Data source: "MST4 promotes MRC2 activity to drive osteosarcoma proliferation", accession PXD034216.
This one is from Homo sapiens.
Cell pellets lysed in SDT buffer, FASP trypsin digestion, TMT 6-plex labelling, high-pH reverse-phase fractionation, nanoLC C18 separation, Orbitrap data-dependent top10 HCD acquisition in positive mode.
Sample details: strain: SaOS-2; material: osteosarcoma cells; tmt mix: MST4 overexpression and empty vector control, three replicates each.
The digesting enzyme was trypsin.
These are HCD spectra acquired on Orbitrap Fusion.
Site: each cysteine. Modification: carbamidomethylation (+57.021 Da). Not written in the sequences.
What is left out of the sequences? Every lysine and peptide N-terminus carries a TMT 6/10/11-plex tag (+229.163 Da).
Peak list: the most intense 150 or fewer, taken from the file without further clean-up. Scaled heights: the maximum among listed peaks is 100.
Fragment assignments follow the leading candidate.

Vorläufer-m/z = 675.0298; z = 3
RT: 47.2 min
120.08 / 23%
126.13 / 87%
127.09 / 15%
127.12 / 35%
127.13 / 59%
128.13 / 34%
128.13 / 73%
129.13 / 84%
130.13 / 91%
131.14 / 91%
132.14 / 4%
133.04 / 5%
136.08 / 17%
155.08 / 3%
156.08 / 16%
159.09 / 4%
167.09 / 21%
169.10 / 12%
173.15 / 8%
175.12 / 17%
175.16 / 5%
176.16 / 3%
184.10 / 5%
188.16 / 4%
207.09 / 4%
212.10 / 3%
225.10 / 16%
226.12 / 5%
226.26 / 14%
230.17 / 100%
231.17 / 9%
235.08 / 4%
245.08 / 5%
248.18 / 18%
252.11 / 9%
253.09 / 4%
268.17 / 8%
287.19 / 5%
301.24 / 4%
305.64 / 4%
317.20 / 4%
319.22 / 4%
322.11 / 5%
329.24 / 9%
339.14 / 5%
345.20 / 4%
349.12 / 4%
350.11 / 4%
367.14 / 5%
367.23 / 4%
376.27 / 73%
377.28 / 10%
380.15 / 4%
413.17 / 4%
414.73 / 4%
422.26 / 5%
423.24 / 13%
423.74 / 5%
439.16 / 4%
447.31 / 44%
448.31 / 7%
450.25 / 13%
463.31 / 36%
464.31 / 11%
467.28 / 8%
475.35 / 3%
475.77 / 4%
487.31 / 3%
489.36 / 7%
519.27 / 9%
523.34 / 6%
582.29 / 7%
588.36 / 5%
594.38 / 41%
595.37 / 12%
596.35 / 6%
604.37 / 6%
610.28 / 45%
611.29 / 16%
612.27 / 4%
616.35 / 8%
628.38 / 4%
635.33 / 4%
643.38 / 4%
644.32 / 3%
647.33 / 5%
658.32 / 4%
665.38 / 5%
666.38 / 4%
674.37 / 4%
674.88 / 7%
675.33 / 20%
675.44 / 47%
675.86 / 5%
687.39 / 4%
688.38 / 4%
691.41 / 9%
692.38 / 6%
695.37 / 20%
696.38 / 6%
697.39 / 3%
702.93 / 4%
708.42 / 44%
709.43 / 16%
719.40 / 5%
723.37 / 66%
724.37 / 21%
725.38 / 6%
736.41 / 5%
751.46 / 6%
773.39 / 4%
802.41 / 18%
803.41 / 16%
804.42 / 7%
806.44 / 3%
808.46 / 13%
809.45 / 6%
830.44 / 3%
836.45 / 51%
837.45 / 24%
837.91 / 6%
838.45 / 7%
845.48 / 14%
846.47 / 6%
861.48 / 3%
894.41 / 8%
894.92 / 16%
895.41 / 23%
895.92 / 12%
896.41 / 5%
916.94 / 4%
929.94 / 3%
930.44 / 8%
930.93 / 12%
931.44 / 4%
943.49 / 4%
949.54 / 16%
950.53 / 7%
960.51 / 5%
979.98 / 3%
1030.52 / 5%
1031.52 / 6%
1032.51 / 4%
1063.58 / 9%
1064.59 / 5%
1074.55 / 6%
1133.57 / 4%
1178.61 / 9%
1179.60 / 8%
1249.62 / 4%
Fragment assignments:
ion	m/z
y1	376.27
y2	447.31
y3	594.38
y4	708.42
y5	845.48
y5++	423.24
y6	960.51
y7	1074.55
b1	287.19
b2	450.25
b3	610.28
b4	723.37
b5	836.45
b6	949.54
b7	1063.58
b8	1178.61
y5-NH3++	414.73
a2	422.26
a3	582.29
a4	695.37
a5	808.46
internal N[+0.9840]H-CO	225.10
internal HN	252.11
internal N[+0.9840]H	253.09
internal NN[+0.9840]H	367.14
Imm-F	120.08
Imm-C(cam)	133.04
Imm-Y	136.08
intact tag	230.17
reporter ion	126.13
reporter ion	127.12
reporter ion	127.13
reporter ion	128.13
reporter ion	128.13
reporter ion	129.13
reporter ion	130.13
reporter ion	131.14
reporter ion M+1	132.14
intact tag M+1	231.17
y1 M+1	377.28
y5++ M+1	423.74
y2 M+1	448.31
b3 M+1	611.29
a4 M+1	696.38
y4 M+1	709.43
b4 M+1	724.37
b4 M+2	725.38
a5 M+1	809.45
b5 M+1	837.45
b6 M+1	950.53
b8 M+1	1179.60
Sequences that fit:
1. GYCLIINN[+0.9840]HNFAK - 98%
Theoretical neutral mass: 2022.0763 Da
Intensity explained: 65%
Bond coverage: 12 of 12
Source protein: Caspase-8 (CASP8, Q14790)
Residues: 234-246
Taxon: Homo sapiens
Observed mass: 2022.068 Da